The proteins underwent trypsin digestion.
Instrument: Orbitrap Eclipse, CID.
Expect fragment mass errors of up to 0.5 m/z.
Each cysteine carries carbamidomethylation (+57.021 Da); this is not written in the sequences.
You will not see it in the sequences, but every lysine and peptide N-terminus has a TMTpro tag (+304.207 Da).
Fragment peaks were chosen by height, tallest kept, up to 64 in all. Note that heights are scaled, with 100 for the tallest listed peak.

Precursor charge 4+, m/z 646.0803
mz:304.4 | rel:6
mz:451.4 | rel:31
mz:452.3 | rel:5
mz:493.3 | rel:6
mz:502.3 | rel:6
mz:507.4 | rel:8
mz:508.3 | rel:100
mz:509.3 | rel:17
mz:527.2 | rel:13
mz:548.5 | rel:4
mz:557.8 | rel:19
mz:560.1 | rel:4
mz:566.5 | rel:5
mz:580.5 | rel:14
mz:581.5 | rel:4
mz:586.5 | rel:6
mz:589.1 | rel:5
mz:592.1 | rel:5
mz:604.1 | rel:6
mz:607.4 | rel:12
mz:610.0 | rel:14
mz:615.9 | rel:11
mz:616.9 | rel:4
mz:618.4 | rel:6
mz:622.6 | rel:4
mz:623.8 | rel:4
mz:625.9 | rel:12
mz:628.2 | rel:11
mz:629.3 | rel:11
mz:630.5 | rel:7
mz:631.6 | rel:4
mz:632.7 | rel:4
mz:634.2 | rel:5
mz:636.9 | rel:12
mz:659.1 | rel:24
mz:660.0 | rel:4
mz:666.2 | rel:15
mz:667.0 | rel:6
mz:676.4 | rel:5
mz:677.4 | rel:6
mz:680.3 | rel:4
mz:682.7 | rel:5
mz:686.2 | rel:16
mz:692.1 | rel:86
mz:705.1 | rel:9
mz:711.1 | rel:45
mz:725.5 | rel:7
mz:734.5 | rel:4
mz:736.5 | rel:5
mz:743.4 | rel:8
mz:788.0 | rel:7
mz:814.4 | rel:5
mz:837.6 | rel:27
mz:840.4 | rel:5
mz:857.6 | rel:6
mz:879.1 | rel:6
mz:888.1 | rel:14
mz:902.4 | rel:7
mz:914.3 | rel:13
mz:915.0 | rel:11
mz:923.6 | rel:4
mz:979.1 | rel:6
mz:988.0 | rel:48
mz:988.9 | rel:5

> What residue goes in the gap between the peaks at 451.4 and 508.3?
That is a gap of 56.9, so it matches glycine (G) (residue mass 57.0).

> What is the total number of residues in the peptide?
The peptide is 18 residues long.

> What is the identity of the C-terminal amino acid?
Lysine (K).

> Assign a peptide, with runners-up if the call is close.
M[+15.9949]TDSFTEQADQVTAEVGK [confident]

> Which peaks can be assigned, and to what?
451.4 → y1 +K
508.3 → y2 +G
607.4 → y3 +V
736.5 → y4 +E
625.9 → y9^2
725.5 → y11^2 +QA
840.4 → y13^2 +TE
902.4 → b5
666.2 → b9^2
837.6 → b12^2 +DQV
888.1 → b13^2 +T
988.0 → b15^2 +AE
914.3 → y14^2 or b14-H2O^2
509.3 → y2 M+1

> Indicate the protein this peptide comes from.
Dihydropteridine reductase (QDPR, P09417), residues 56 to 73.

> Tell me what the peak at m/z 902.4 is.
Identity of m/z 902.4: b5 - the first 5 residues (MTDSF), charge 1+.

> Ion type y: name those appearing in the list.
y1, y2, y3, y4, y9, y11 and y13.

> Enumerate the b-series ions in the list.
b5, b9, b12, b13 and b15.